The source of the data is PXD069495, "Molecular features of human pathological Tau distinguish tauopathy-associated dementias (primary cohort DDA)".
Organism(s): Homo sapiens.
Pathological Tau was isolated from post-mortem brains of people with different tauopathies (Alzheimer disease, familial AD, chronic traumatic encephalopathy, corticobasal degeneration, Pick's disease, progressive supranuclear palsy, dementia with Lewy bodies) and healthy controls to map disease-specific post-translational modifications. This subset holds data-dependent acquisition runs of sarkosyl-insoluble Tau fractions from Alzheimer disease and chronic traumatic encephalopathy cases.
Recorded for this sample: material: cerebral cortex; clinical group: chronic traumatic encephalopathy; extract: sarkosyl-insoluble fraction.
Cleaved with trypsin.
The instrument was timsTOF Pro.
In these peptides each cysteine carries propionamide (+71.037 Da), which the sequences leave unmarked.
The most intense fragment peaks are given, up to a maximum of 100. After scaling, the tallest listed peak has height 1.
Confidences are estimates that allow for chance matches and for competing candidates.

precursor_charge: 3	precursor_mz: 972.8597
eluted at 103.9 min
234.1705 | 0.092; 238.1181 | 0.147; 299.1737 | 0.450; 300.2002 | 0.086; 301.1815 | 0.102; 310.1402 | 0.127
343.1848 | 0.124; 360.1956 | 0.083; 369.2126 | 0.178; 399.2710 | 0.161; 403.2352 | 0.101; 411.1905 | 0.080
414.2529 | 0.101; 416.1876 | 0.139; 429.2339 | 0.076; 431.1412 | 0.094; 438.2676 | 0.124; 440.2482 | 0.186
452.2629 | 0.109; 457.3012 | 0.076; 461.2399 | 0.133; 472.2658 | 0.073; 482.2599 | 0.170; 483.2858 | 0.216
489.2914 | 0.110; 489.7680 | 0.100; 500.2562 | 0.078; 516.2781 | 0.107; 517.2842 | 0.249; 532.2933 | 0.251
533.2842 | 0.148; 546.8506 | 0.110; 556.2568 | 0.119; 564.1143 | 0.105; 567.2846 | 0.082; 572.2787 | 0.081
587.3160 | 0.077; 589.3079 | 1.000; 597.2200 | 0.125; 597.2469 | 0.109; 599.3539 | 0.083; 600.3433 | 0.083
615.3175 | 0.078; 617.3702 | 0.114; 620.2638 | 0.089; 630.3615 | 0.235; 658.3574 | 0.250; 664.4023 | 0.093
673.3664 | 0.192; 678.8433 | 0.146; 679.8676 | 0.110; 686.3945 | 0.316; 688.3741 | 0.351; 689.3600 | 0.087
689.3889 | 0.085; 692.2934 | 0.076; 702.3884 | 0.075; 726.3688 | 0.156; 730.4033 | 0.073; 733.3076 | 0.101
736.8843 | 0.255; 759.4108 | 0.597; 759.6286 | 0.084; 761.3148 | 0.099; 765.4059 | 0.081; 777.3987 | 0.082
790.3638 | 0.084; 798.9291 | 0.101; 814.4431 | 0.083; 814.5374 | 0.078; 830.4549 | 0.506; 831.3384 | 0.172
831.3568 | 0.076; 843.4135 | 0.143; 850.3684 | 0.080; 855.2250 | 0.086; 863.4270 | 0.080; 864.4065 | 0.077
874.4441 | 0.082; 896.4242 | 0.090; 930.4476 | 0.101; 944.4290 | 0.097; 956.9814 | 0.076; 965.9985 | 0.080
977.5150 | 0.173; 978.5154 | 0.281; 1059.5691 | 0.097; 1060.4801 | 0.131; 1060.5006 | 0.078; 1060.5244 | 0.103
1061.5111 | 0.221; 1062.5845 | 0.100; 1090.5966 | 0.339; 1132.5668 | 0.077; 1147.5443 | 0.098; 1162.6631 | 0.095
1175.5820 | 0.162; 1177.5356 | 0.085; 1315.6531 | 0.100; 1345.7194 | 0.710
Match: NAIIAFEDADLSLVVPSALFAAVGTAGQR
Posterior probability: 99%
Formula: C131H210N34O41; Monoisotopic mass: 2915.5393 Da; Share of listed intensity explained: 40%; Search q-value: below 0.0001; Protein match: Alpha-aminoadipic semialdehyde dehydrogenase (ALDH7A1, P49419); Protein's organism: Homo sapiens; Measured neutral mass: 2915.557 Da; Termini: one end was not made by the enzyme; Residues the ladder does not order: N1-I3, I4-A5, A9-D10, L11-V15, P16-A18, T25-A26, G27-R29
Fragment annotation: 589.3079 y6; 1345.7194 y14; 759.4108 b7; 830.4549 y9; 299.1737 b3; 688.3741 y7; 1090.5966 y11; 532.2933 y5; 630.3615 b6; 483.2858 b5; 673.3664 y14^2+; 369.2126 internal PSAL; 977.5150 y10; 461.2399 internal IAFE; 403.2352 internal ALFA; 431.1412 internal EDAD; 360.1956 y3; 874.4441 b8; 572.2787 y6-NH3; 1060.5006 b10; 587.3160 internal PSALFA; 429.2339 internal DLSL